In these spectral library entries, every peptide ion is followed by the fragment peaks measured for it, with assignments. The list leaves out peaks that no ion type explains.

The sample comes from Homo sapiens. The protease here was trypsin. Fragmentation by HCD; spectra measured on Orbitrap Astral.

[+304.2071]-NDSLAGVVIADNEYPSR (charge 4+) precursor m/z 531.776
MZ:175.12; h:22; annotation:y1
MZ:359.20; h:54; annotation:y3
MZ:419.26; h:25; annotation:b1
MZ:476.21; h:25; annotation:y8++
MZ:522.26; h:15; annotation:y4
MZ:534.28; h:42; annotation:b2
MZ:603.30; h:18; annotation:b3-H2O
MZ:621.32; h:100; annotation:b3
MZ:651.31; h:20; annotation:y5
MZ:734.41; h:30; annotation:b4
MZ:862.46; h:47; annotation:b6
MZ:880.37; h:16; annotation:y7
MZ:951.42; h:61; annotation:y8
MZ:961.52; h:20; annotation:b7
MZ:1064.49; h:21; annotation:y9
MZ:1163.59; h:17; annotation:y10
Probability correct: 0.99